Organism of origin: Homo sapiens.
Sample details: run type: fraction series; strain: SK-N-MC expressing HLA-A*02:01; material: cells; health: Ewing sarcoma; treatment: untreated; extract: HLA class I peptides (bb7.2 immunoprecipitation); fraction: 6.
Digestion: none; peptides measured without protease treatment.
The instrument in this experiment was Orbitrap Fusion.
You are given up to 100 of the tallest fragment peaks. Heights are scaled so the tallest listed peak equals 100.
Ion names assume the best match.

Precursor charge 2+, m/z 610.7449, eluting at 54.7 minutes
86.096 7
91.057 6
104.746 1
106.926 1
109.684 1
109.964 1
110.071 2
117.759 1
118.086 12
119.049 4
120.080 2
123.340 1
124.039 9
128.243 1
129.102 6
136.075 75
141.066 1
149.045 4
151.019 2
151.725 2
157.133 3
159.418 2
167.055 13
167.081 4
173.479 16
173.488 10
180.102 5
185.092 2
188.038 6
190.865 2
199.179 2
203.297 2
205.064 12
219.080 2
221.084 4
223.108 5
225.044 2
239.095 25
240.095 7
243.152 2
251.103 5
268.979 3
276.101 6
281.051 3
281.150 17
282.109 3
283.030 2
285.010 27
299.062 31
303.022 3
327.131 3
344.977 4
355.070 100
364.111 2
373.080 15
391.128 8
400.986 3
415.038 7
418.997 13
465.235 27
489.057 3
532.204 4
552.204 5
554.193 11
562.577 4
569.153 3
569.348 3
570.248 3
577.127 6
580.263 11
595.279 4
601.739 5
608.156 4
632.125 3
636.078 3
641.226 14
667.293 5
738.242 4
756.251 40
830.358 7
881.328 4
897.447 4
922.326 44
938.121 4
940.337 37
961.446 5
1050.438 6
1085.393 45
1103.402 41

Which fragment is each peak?
118.086 y1 +V, 281.150 y2 +Y, 465.235 y4 +PS, 580.263 y5 +D, 667.293 y6 +S, 830.358 y7 +Y, 205.064 b2 +GM(+15.99), 276.101 b3 +A, 391.128 b4 +D, 554.193 b5 +Y, 641.226 b6 +S, 756.251 b7 +D, 940.337 b9 +PS, 1103.402 b10 +Y, 141.066 b2-CH4SO, 327.131 b4-CH4SO, 738.242 b7-H2O, 922.326 b9-H2O, 1085.393 b10-H2O, 601.739 precursor-H2O(2+), 167.081 PS-H2O internal, 185.092 PS internal, 219.080 M(+15.99)A internal, 223.108 YS-CO internal, 251.103 YS internal, 136.075 immonium Y

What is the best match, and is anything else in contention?
1) GM(+15.99)ADYSDPSYV | very high, 99%

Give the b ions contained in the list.
b2, b3, b4, b5, b6, b7, b9 and b10.

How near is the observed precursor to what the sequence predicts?
Error in ppm: +4.0 (calculated m/z 610.7424).